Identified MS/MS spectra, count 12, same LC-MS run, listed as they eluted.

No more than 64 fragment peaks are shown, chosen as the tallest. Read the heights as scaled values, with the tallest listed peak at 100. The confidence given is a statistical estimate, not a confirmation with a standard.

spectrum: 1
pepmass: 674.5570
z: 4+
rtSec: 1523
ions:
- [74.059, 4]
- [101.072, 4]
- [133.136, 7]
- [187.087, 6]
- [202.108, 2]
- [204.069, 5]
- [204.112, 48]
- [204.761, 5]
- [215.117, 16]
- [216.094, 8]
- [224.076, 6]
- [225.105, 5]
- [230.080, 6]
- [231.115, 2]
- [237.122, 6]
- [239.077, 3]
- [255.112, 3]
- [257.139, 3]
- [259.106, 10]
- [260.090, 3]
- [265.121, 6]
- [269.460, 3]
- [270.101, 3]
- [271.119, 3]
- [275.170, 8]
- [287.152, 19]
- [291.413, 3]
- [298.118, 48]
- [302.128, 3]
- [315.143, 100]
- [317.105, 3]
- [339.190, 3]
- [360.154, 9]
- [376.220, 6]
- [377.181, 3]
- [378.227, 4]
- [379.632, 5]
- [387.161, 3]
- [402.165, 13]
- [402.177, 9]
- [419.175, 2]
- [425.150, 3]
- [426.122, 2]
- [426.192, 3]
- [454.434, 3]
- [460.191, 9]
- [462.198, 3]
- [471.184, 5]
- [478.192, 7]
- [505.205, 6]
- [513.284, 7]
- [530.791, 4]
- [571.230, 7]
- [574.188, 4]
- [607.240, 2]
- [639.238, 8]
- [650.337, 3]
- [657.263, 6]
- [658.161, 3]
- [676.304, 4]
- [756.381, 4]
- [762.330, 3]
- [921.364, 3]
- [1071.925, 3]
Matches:
#1 WQSGNTYTC[Carbamidomethyl]SVSHEALHSHHTQK - 0.90
Intensity explained: 44% | Bond coverage: 7 of 22 | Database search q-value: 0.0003 | Order not fixed by the main ion series: W1-Q2, G4-S18
Matched peaks: y1^2 at 74.059 | Imm-Q at 101.072 | y4^2 at 257.139 | y2 at 275.170 | a2 at 287.152 | b2-NH3 at 298.118 | b2 at 315.143 | y3 at 376.220 | internal QSGN at 387.161 | b3 at 402.177 | internal YTC[Carbamidomethyl] at 425.150 | y4 at 513.284 | y5 at 650.337 | b6-NH3 at 657.263 | b8-NH3 at 921.364

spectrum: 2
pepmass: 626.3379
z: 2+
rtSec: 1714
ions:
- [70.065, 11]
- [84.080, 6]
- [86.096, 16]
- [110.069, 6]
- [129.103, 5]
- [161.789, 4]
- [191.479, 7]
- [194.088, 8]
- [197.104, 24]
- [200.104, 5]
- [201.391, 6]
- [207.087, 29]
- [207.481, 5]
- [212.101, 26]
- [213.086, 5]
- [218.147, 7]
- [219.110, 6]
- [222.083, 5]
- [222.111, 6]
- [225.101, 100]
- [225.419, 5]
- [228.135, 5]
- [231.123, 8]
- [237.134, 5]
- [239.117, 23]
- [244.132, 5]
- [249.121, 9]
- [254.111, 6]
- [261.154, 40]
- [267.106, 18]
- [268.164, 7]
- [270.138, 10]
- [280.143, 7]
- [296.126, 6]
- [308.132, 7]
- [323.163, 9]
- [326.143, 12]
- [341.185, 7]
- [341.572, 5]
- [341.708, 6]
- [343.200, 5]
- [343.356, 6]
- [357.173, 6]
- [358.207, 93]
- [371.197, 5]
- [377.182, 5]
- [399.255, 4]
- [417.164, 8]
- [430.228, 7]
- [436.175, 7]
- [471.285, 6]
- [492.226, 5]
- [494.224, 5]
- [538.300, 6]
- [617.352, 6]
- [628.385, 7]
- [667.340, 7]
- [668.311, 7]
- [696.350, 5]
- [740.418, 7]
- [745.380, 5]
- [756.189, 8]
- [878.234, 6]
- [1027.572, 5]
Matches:
#1 HSTVLENLPNK - 0.99
Intensity explained: 59% | Bond coverage: 7 of 10 | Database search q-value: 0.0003 | Order not fixed by the main ion series: H1-S2, V4-L5, N10-K11
Matched peaks: Imm-P at 70.065 | Imm-K-NH3 at 84.080 | Imm-L/I at 86.096 | Imm-H at 110.069 | a2 at 197.104 | b2-H2O at 207.087 | internal PN at 212.101 | b2 at 225.101 | internal NL at 228.135 | y2-NH3 at 244.132 | y2 at 261.154 | b3-H2O at 308.132 | b3 at 326.143 | y3-NH3 at 341.185 | internal LEN at 357.173 | y3 at 358.207 | y4 at 471.285 | b5 at 538.300 | b6 at 667.340 | y6-H2O at 696.350 | y9 at 1027.572

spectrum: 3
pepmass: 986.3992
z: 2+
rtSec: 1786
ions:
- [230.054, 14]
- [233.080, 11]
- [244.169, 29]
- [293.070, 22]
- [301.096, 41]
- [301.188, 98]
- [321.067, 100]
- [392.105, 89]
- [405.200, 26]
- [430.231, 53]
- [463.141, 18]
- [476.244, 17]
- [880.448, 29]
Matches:
#1 C[Carbamidomethyl]C[Carbamidomethyl]AAEDKEAC[Carbamidomethyl]FAEEGPK - 0.90
Intensity explained: 75% | Bond coverage: 6 of 16 | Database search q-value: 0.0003 | Order not fixed by the main ion series: E5-E13, P16-K17
Matched peaks: y2 at 244.169 | a2 at 293.070 | y3 at 301.188 | b2 at 321.067 | b3 at 392.105 | y4 at 430.231 | b4 at 463.141

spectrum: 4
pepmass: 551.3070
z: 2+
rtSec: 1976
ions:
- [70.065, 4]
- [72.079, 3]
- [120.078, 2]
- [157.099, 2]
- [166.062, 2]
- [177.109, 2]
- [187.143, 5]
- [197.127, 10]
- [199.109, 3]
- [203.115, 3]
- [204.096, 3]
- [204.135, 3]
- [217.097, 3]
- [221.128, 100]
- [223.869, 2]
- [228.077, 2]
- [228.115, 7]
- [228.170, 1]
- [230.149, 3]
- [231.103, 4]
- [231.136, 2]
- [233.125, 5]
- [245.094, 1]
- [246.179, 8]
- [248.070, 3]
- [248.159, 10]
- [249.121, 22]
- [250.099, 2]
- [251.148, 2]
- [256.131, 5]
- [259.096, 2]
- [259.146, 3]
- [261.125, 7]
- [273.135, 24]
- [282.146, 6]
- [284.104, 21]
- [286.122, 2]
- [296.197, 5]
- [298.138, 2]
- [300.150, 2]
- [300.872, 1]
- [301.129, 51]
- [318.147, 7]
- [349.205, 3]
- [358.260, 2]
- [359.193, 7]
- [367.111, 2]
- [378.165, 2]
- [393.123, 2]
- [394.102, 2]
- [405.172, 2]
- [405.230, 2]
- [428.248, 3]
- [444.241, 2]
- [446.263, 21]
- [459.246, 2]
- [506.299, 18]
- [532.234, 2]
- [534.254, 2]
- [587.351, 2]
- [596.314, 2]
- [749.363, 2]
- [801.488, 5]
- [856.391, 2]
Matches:
#1 YHPVVPYVK - 0.90
Intensity explained: 27% | Bond coverage: 3 of 8 | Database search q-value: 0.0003 | Order not fixed by the main ion series: Y1-H2, P3-V5, P6-Y7, V8-K9
Matched peaks: Imm-P at 70.065 | Imm-V at 72.079 | y2-H2O at 228.170 | y2 at 246.179 | a2 at 273.135 | internal PVV at 296.197 | b2 at 301.129 | y4 at 506.299 | b5 at 596.314 | y7 at 801.488

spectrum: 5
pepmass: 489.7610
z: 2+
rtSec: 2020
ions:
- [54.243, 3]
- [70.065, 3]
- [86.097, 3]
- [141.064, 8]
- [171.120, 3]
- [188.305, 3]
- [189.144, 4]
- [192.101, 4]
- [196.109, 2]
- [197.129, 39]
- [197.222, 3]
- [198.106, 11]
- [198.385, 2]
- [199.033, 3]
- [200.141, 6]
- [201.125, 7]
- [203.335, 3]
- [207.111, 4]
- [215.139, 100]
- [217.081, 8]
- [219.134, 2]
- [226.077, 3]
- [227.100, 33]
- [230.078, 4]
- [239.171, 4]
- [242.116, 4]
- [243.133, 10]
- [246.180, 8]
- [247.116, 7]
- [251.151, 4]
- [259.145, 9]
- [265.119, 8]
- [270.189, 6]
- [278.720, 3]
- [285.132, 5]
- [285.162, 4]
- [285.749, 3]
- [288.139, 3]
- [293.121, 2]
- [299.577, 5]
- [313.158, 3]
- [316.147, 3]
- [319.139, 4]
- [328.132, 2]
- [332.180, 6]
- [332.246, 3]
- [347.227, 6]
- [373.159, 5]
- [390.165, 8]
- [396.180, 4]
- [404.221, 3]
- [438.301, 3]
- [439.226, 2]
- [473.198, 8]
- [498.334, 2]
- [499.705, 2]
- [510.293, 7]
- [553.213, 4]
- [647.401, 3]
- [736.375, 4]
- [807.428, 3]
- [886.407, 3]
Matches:
#1 ELPEYTVK - 0.95
Intensity explained: 33% | Bond coverage: 4 of 7 | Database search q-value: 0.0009 | Order not fixed by the main ion series: E1-L2, P3-E4, V7-K8
Matched peaks: Imm-P at 70.065 | Imm-L/I at 86.097 | a2 at 215.139 | b2 at 243.133 | y2 at 246.180 | y3 at 347.227 | internal PEY at 390.165 | y4 at 510.293

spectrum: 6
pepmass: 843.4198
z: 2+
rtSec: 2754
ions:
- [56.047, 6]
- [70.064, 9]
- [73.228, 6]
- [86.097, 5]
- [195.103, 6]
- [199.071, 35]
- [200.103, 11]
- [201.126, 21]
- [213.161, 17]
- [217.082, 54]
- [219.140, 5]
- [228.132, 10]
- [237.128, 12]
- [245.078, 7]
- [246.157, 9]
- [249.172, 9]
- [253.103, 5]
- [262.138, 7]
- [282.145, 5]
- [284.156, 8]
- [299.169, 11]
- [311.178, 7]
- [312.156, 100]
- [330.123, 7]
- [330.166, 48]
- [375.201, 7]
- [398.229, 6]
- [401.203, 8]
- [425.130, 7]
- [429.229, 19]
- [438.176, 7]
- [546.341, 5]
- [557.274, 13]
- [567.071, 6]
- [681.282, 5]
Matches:
#1 DTLVQATPENIEEAR - 0.90
Intensity explained: 65% | Bond coverage: 5 of 14 | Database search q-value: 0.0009 | Order not fixed by the main ion series: D1-T2, Q5-E12, A14-R15
Matched peaks: Imm-P at 70.064 | Imm-L/I at 86.097 | b2-H2O at 199.071 | internal QA at 200.103 | internal LV at 213.161 | b2 at 217.082 | y2 at 246.157 | internal VQA at 299.169 | b3-H2O at 312.156 | b3 at 330.166 | y3 at 375.201 | b4 at 429.229

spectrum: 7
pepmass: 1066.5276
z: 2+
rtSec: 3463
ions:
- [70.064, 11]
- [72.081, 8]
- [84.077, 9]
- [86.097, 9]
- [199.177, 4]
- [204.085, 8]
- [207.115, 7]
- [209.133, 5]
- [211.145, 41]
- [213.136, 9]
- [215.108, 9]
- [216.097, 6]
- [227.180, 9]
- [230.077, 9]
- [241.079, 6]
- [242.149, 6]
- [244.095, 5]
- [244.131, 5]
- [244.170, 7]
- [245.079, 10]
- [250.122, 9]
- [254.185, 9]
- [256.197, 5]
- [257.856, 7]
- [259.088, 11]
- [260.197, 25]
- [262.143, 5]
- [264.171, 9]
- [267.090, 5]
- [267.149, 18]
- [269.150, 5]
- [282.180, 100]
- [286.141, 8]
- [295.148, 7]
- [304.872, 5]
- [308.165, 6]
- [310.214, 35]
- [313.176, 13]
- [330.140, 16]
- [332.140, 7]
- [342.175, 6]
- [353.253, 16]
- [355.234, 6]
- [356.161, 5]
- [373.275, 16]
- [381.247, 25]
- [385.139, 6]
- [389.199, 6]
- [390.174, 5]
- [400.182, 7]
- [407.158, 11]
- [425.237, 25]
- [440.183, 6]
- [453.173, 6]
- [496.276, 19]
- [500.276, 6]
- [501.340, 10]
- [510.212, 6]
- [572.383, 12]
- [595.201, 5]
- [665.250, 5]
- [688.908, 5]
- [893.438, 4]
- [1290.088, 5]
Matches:
#1 APIVDNTNYGADEEAAGALLK - 0.90
Intensity explained: 52% | Bond coverage: 7 of 20 | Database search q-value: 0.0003 | Order not fixed by the main ion series: A1-I3, N6-A15, G17-A18, L20-K21
Matched peaks: Imm-P at 70.064 | Imm-V at 72.081 | Imm-L/I at 86.097 | internal GAL at 242.149 | a3 at 254.185 | y2 at 260.197 | b3-H2O at 264.171 | b3 at 282.180 | internal PIV at 310.214 | internal NTN at 330.140 | a4 at 353.253 | internal GALL at 355.234 | y3 at 373.275 | b4 at 381.247 | internal YGAD at 407.158 | internal PIVD at 425.237 | b5 at 496.276 | y5 at 501.340 | y6 at 572.383

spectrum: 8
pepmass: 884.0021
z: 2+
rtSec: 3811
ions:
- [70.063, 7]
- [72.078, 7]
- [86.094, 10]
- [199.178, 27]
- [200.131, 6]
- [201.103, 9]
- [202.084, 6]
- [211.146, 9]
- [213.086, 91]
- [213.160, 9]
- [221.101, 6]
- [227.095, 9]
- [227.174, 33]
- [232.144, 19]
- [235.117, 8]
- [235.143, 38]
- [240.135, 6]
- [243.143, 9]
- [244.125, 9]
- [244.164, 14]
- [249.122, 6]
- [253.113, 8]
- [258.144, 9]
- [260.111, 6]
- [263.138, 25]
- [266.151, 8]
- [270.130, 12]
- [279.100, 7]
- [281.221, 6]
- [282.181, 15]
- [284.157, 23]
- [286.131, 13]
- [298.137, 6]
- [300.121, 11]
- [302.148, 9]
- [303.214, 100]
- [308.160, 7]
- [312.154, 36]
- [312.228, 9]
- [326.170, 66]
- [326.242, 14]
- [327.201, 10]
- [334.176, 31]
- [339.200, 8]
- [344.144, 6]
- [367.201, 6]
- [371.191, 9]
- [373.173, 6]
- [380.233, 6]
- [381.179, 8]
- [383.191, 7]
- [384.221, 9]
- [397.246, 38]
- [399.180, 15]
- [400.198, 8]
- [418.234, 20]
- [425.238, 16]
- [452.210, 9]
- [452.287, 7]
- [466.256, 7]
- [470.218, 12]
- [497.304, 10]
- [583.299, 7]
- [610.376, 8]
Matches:
#1 LPDVSALELQGLIDKR - 0.90
Intensity explained: 36% | Bond coverage: 6 of 15 | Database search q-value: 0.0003 | Order not fixed by the main ion series: L1-P2, S5-A6, L7-I13, K15-R16
Matched peaks: Imm-P at 70.063 | Imm-V at 72.078 | Imm-L/I at 86.094 | b2 at 211.146 | internal VSA-H2O at 240.135 | internal VSA at 258.144 | y2 at 303.214 | b3-H2O at 308.160 | internal PDV at 312.154 | b3 at 326.170 | internal ELQ at 371.191 | internal DVSA at 373.173 | a4 at 397.246 | y3 at 418.234 | b4 at 425.238 | b6 at 583.299

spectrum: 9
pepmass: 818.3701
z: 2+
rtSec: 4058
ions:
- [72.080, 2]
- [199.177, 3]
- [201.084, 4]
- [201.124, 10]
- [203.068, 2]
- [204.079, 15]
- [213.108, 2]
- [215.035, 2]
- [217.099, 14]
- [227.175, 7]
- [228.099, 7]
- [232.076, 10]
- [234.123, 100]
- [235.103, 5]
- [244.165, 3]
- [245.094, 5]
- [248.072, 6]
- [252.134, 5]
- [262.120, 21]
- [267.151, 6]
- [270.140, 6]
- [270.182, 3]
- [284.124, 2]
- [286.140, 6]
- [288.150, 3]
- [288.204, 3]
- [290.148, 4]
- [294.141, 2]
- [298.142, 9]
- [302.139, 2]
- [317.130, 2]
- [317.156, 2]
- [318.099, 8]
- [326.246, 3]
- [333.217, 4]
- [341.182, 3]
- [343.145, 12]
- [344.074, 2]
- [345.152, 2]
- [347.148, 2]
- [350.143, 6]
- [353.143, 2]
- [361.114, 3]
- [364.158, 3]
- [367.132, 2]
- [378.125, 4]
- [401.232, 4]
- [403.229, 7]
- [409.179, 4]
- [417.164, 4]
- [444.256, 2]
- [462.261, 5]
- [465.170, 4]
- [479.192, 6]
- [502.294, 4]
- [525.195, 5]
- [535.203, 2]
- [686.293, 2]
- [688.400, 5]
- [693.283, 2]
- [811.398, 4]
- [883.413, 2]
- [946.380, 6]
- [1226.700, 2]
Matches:
#1 NFFDDSVYWEVSK - 0.90
Intensity explained: 40% | Bond coverage: 5 of 12 | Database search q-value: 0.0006 | Order not fixed by the main ion series: N1-F2, D4-V7, Y8-W9, V11-K13
Matched peaks: Imm-V at 72.080 | a2 at 234.123 | b2-NH3 at 245.094 | b2 at 262.120 | internal DSV-H2O at 284.124 | internal DSV at 302.139 | y3 at 333.217 | b3 at 409.179 | internal DDSV at 417.164 | y4-H2O at 444.256 | y4 at 462.261 | internal YWE at 479.192 | y6 at 811.398

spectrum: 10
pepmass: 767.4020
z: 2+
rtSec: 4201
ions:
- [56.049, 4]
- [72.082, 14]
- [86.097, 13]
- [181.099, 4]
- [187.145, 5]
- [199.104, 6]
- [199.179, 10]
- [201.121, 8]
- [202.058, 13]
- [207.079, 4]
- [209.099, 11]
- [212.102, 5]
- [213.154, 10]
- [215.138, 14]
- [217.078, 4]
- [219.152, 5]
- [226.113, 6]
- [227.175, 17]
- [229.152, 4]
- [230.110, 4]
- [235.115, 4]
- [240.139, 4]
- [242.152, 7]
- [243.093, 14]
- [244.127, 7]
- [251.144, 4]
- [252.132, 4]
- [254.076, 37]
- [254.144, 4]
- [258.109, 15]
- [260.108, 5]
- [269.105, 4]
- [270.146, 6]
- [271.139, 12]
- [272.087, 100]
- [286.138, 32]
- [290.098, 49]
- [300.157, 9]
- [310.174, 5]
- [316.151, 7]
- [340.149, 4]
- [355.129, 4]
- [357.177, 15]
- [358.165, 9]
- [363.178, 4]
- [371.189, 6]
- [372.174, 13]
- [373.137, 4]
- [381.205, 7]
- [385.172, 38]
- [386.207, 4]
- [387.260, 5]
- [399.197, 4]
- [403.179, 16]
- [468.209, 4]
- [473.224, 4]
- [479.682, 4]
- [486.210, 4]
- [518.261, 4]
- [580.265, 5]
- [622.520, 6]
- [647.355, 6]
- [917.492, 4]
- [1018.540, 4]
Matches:
#1 DSSLLTGNVMELVR - 0.90
Intensity explained: 39% | Bond coverage: 5 of 13 | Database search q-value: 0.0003 | Order not fixed by the main ion series: D1-S3, G7-V9, M10-R14
Matched peaks: Imm-V at 72.082 | Imm-L/I at 86.097 | internal GNV at 271.139 | b3-H2O at 272.087 | b3 at 290.098 | b4-H2O at 385.172 | b4 at 403.179 | y5 at 647.355 | y8 at 917.492 | y9 at 1018.540

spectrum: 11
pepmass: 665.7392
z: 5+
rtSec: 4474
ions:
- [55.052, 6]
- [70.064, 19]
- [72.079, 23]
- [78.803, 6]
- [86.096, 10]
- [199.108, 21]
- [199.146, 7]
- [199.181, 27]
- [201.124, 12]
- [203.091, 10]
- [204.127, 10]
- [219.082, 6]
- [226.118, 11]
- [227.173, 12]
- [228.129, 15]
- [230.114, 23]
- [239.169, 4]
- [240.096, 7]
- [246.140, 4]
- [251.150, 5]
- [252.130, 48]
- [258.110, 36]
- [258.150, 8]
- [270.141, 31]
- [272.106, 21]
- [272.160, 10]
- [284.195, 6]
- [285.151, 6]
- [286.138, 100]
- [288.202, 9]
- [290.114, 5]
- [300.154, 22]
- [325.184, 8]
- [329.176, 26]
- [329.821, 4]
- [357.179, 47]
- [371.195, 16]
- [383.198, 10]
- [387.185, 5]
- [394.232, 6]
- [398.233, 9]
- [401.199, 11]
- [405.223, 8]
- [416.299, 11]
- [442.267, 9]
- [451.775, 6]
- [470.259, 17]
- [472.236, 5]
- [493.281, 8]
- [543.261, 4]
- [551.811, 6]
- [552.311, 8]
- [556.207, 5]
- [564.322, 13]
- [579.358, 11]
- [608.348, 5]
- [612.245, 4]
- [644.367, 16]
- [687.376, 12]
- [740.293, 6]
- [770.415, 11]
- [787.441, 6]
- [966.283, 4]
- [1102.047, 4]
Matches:
#1 VADALTQAVAHMDDLPTAMSALSDLHAYKLR - 0.90
Intensity explained: 48% | Bond coverage: 11 of 30 | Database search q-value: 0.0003 | Order not fixed by the main ion series: V1-D3, T6-A8, V9-M19, S20-A21, S23-L25, H26-A27, L30-R31
Matched peaks: Imm-P at 70.064 | Imm-V at 72.079 | Imm-L/I at 86.096 | internal ADA at 258.110 | a3 at 258.150 | internal AMS-H2O at 272.106 | internal SAL at 272.160 | b3 at 286.138 | y2 at 288.202 | internal AMS at 290.114 | internal DAL at 300.154 | b4 at 357.179 | internal ALSD at 387.185 | y6^2 at 394.232 | internal DALT at 401.199 | y3 at 416.299 | y7-NH3^2 at 442.267 | b5 at 470.259 | y9^2 at 551.811 | y4 at 579.358 | y10^2 at 608.348 | y12^2 at 687.376 | b8 at 770.415

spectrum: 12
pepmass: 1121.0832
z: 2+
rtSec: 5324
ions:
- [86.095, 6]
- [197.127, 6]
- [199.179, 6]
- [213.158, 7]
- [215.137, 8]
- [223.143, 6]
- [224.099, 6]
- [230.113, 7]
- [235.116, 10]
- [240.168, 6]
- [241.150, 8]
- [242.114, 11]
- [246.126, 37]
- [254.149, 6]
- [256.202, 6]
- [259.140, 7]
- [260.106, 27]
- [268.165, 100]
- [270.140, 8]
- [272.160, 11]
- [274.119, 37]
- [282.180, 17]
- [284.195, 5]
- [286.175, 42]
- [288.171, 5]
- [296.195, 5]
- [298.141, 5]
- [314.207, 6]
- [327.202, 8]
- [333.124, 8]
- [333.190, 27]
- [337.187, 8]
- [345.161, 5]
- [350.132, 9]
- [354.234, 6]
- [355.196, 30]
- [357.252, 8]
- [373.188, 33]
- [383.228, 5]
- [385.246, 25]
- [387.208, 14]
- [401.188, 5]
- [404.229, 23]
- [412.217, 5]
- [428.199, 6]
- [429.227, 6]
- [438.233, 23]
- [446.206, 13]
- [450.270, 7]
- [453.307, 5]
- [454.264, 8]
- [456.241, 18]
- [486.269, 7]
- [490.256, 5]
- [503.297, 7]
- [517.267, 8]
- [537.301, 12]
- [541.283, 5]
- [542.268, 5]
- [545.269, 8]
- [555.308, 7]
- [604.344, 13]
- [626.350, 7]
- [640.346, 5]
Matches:
#1 ATLVC[Carbamidomethyl]LISDFYPSGLTVAWK - 0.90
Intensity explained: 51% | Bond coverage: 7 of 19 | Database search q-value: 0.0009 | Order not fixed by the main ion series: A1-L3, L6-L15, W19-K20
Matched peaks: Imm-L/I at 86.095 | internal PSG at 242.114 | internal GLT-H2O at 254.149 | b3-H2O at 268.165 | internal GLT at 272.160 | b3 at 286.175 | internal TLV-H2O at 296.195 | internal TLV at 314.207 | y2 at 333.190 | internal SDF at 350.132 | internal PSGL at 355.196 | a4 at 357.252 | internal LVC[Carbamidomethyl] at 373.188 | b4 at 385.246 | internal C[Carbamidomethyl]LI at 387.208 | y3 at 404.229 | internal PSGLT at 456.241 | y4-NH3 at 486.269 | y4 at 503.297 | b5 at 545.269 | y5 at 604.344 | b6-H2O at 640.346

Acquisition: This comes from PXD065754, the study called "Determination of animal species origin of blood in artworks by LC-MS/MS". The sample: extract: tryptic peptide digest. The proteins had been digested by trypsin. Spectra from timsTOF HT.